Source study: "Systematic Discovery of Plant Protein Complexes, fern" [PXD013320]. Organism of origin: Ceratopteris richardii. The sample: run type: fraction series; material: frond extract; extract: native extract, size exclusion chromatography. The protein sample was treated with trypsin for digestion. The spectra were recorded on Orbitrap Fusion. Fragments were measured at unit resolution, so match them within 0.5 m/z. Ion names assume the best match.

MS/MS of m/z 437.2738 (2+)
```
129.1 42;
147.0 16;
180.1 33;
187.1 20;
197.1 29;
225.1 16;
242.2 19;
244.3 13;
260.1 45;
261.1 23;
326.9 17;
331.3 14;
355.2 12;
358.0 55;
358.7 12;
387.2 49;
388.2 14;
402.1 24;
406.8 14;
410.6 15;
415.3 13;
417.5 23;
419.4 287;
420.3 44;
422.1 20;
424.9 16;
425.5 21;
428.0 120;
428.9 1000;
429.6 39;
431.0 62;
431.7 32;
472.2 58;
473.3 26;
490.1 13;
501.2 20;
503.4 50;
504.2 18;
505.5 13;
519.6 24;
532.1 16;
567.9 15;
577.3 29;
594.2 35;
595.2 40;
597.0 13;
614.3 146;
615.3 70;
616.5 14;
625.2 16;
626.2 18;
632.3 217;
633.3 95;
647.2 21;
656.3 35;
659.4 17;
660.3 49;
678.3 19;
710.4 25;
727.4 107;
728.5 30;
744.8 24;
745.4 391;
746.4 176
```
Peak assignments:
mz,ion
129.1,y1-H2O+
428.0,parent-H2O++
472.2,b4+
503.4,y5+
504.2,y5+ isotope
614.3,y6-H2O+
632.3,y6+
633.3,y6+ isotope
656.3,b6+
710.4,b7-NH3+
727.4,b7+
745.4,y7+
746.4,y7+ isotope
Candidate peptides:
* KLETALAK, probability 80%
* KIEKDIK, probability 20%
Neutral mass: 872.533 Da